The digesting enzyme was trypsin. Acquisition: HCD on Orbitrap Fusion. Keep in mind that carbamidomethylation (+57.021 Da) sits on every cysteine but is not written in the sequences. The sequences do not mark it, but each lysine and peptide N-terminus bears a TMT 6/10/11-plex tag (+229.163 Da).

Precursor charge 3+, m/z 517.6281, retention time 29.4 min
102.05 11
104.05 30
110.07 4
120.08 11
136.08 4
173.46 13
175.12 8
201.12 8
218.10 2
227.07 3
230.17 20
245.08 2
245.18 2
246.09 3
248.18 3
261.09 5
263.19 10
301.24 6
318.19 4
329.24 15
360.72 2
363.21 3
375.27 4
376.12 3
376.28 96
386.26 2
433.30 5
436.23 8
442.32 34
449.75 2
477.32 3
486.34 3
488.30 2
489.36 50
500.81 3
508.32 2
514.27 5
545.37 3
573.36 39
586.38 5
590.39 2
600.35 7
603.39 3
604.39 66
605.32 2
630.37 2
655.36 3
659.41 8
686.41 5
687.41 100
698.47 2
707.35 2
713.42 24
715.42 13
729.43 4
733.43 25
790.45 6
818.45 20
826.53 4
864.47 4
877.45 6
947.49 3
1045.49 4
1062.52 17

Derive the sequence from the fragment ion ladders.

Charge 3+ and m/z 517.6281 put the neutral mass of the precursor at 1549.862 Da.

y ions: C-terminus first, starting mass water plus a proton (19.018):
y1 376.28: +357.26 = K(+229.16)
y2 489.36: +113.08 = L/I
y3 604.39: +115.03 = D
y4 733.43: +129.04 = E
y5 864.47: +131.04 = M
From the last y ion to the whole peptide (MH+): 686.40 = an unresolved gap

b ions, from the N-terminus, starting at a proton (1.007):
b1 329.24: +328.23 = V with the terminal +229.16
b2 442.32: +113.08 = L/I
b3 573.36: +131.04 = M
b4 687.41: +114.05 = N
b5 818.45: +131.04 = M
b6 947.49: +129.04 = E
b7 1062.52: +115.03 = D
How far from the last b ion to MH+ minus water? 470.34 = maybe K(+229.16) + L/I; order not shown

Peptide: VLMNMEDIK | calculated mass: 1549.861 Da. The masses do not tell L from I, so that choice is not read from the ladders.

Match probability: 0.99
Assignments:
102.05	immonium E
104.05	immonium M
218.10	int(MN-CO)
227.07	int(ED-H2O)
230.17	tag ion
245.08	int(ED)
245.18	y2++
246.09	int(MN)
261.09	int(ME)
301.24	a1
329.24	b1
376.12	int(MED)
376.28	y1
442.32	b2
489.36	y2
545.37	a3
573.36	b3
586.38	y3-H2O
604.39	y3
659.41	a4
687.41	b4
715.42	y4-H2O
733.43	y4
790.45	a5
818.45	b5
864.47	y5
947.49	b6
1045.49	b7-NH3
1062.52	b7